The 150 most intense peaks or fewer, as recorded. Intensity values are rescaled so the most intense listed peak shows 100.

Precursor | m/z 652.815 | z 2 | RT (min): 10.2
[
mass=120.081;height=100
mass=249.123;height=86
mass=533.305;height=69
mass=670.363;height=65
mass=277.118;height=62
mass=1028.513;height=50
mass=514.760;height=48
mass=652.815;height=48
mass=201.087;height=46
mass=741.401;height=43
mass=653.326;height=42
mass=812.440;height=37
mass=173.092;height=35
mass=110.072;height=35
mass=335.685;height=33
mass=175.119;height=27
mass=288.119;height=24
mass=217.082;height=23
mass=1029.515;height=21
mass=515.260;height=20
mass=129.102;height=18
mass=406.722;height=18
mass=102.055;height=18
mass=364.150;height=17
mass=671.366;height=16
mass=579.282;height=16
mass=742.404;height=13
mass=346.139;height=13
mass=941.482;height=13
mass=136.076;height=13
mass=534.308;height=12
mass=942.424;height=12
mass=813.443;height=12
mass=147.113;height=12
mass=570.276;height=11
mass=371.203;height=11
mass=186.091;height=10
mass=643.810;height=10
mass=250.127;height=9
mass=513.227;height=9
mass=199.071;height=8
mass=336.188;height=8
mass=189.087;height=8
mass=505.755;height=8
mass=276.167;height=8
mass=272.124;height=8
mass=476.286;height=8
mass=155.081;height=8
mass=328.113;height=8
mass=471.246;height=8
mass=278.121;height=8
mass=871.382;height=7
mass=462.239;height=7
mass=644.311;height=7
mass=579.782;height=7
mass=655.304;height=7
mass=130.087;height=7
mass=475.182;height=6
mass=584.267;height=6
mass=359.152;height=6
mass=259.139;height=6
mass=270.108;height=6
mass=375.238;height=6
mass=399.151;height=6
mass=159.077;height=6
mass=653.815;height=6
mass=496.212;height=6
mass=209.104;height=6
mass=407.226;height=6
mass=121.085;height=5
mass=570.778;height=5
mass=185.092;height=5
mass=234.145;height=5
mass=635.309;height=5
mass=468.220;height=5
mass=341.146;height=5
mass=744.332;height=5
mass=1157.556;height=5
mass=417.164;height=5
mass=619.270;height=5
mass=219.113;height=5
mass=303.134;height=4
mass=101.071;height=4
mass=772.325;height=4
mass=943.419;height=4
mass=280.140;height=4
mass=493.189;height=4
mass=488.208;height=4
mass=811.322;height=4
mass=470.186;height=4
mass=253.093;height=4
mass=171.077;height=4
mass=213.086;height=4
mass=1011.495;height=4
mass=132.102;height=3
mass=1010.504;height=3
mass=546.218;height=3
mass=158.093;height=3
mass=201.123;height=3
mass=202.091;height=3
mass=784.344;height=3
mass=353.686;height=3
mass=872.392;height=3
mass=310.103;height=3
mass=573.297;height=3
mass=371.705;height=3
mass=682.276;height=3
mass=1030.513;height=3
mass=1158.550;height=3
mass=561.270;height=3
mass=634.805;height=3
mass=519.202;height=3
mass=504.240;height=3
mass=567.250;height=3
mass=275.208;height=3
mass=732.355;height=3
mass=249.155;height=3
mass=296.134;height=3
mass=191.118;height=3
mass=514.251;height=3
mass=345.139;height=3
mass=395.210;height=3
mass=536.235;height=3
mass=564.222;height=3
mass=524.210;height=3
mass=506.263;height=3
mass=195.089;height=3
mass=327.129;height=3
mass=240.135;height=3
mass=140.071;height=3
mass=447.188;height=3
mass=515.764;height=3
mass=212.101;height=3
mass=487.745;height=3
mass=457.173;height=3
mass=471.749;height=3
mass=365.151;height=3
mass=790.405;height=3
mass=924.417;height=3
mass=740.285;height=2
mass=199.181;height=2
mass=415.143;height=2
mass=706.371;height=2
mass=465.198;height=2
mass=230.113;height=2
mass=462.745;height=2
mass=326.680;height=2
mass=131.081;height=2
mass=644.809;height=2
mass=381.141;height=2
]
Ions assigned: 175.119 y1 +R; 276.167 y2 +T; 375.238 y3 +V; 476.286 y4 +T; 533.305 y5 +G; 670.363 y6 +H; 335.685 y6++; 741.401 y7 +A; 371.203 y7++; 812.440 y8 +A; 406.722 y8++; 941.482 y9 +E; 471.246 y9++; 1028.513 y10 +S; 514.760 y10++; 1157.556 y11 +E; 579.282 y11++; 277.118 b2 +FE; 364.150 b3 +S; 493.189 b4 +E; 772.325 b7 +AAH; 158.093 y1-NH3; 259.139 y2-NH3; 326.680 y6-H2O++; 462.239 y9-H2O++; 1010.504 y10-H2O; 1011.495 y10-NH3; 505.755 y10-H2O++; 570.276 y11-H2O++; 346.139 b3-H2O; 475.182 b4-H2O; 546.218 b5-H2O; 249.123 a2; 465.198 a4; 744.332 a7; 643.810 prec-H2O++; 652.815 prec++; 131.081 int(GT-CO); 159.077 int(GT); 173.092 int(EA-CO); 189.087 int(ES-CO); 195.089 int(HG); 199.071 int(ES-H2O); 201.087 int(EA); 201.123 int(TV); 209.104 int(AH); 217.082 int(ES); 270.108 int(SEA-H2O); 272.124 int(EAA); 280.140 int(AAH); 288.119 int(SEA); 296.134 int(HGT); 417.164 int(ESEA); 102.055 immonium E; 110.072 immonium H; 120.081 immonium F; 121.085 immonium F iso1; 202.091 int(EA) iso1; 250.127 a2 iso1; 278.121 b2 iso1; 336.188 y6++ iso1; 365.151 b3 iso1; 371.705 y7++ iso1; 407.226 y8++ iso1; 462.745 y9-H2O++ iso1; 471.749 y9++ iso1; 515.260 y10++ iso1; 515.764 y10++ iso2; 534.308 y5 iso1; 570.778 y11-H2O++ iso1; 579.782 y11++ iso1; 644.311 prec-H2O++ iso1; 644.809 prec-H2O++ iso2; 671.366 y6 iso1; 742.404 y7 iso1; 813.443 y8 iso1; 1029.515 y10 iso1; 1030.513 y10 iso2; 1158.550 y11 iso1
Ranked matches:
  FESEAAHGTVTR - 0.99
Intensity explained: 78%
Measured neutral mass: 1303.615 Da
Specificity: one end was not made by the enzyme

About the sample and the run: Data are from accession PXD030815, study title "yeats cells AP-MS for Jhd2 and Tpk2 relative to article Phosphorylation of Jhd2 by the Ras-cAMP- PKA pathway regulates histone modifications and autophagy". The sample material stems from Saccharomyces cerevisiae. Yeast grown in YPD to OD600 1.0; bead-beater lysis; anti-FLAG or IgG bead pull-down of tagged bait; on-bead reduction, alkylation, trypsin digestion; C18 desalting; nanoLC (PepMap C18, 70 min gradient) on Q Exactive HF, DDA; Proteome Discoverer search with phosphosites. Experimental condition: material: affinity-purified protein complexes from cell lysate; medium: YPD rich medium; time: grown to OD600 1.0; extract: anti-FLAG or IgG bead affinity purification, on-bead trypsin digest. The digesting enzyme was trypsin. Acquisition details: instrument Q Exactive HF, fragmentation HCD.